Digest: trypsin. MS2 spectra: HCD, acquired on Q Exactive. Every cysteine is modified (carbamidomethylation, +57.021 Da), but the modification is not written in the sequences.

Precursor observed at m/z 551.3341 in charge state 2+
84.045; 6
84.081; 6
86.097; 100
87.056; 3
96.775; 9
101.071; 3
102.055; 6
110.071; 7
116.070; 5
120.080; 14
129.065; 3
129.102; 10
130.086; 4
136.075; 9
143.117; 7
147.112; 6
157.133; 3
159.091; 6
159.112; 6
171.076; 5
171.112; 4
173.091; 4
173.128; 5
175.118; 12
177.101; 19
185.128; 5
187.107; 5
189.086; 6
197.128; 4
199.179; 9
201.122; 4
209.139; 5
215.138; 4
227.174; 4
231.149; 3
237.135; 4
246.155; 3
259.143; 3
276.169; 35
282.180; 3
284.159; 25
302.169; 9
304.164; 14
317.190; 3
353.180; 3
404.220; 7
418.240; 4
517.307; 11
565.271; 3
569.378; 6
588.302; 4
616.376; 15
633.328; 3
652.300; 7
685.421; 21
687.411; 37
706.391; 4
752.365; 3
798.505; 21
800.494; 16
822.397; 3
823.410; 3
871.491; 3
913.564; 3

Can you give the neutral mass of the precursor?
Multiplying (m/z − 1.00728) by 2 gives a neutral mass of 1100.654 Da.

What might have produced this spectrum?
STLIAVLSAAR (confident)

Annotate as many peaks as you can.
86.10 immonium L/I | 687.41 y7 | 284.16 b3-18 | 800.49 y8 | 616.38 y6 | 175.12 y1 | 517.31 y5 | 302.17 b3 | 199.18 internal LI-28 | 404.22 y4 | 143.12 internal AV-28 | 189.09 b2 | 185.13 internal IA | 173.13 internal LS-28 | 171.08 b2-18 | 201.12 internal LS | 215.14 internal TL | 227.17 internal LI | 197.13 internal TL-18 | 171.11 internal AV | 317.19 y3 | 246.16 y2 | 157.13 internal IA-28